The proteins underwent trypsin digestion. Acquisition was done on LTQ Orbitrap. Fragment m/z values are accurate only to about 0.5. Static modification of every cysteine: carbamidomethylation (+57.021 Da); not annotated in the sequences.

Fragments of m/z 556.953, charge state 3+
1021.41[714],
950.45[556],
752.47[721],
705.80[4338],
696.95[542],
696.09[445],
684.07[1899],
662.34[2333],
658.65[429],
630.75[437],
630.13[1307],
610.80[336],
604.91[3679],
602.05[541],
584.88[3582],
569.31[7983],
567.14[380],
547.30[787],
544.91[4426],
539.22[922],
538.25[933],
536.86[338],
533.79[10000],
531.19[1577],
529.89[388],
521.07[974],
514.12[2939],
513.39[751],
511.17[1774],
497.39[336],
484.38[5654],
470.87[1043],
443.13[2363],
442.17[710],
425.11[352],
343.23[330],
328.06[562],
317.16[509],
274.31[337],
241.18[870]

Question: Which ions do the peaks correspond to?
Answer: [(241.18, "b2-H2O"), (317.16, "y3"), (328.06, "b3-H2O"), (442.17, "y13+++"), (443.13, "b4-H2O"), (484.38, "y9++"), (511.17, "b10-H2O++"), (513.39, "y5-H2O"), (514.12, "b5-H2O or y15+++"), (531.19, "y5"), (533.79, "y10++"), (569.31, "y11++"), (604.91, "y12++"), (630.13, "y6"), (662.34, "y13++"), (705.80, "y14++ or b14++"), (1021.41, "b10-H2O")]

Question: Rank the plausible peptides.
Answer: EESDAAVHEAVTLGLK
Certainty: secure, 99%

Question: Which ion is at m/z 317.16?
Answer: The peak at m/z 317.16 is assigned to y3, which represents the last 3 residues (GLK), charge 1+.

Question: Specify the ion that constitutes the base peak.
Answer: The ion y10++ gives the peak at m/z 533.79; it corresponds to the last 10 residues (VHEAVTLGLK), charge 2+.